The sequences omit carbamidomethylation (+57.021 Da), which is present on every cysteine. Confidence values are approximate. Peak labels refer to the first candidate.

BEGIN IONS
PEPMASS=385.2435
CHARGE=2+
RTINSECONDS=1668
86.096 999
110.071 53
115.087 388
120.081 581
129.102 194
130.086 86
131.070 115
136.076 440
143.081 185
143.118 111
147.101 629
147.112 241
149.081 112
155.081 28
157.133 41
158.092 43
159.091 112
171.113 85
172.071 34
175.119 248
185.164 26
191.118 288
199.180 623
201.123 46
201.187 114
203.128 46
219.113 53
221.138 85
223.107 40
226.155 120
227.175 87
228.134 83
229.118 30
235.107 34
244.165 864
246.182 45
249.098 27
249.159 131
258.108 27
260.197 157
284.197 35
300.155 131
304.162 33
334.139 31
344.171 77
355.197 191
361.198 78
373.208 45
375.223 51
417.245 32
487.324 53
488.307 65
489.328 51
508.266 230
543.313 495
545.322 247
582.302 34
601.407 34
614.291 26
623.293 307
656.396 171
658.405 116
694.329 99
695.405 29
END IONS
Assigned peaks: Imm-L/I 86.096 | y1-H2O 129.102 | y1-NH3 130.086 | y1 147.112 | a2 199.180 | y2-H2O 226.155 | b2 227.175 | y2 244.165 | b3 284.197 | int(GIE) 300.155 | y3-H2O 355.197 | y3 373.208 | y5 543.313 | y6 656.396
Best match: LLGIEPK - 0.99
Modified residues: none
Theoretical neutral mass: 768.4745 Da
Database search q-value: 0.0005
Source protein: Uncharacterized protein YpfJ (ypfJ, P64431)
Location: 176-182
Organism: Escherichia coli
Neutral mass: 768.472 Da
Order taken from the database: none

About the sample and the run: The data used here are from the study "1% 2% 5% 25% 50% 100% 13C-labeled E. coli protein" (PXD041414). Taxonomy: Escherichia coli. Conditions of this sample: material: cells; medium: M9 minimal medium with glucose; extract: TCA-acetone protein extract, FASP tryptic digest; treatment: 13C-glucose labelling; dose: 5% 13C atom abundance. Digestion enzyme: trypsin. Spectra from Orbitrap Fusion, fragmentation method HCD.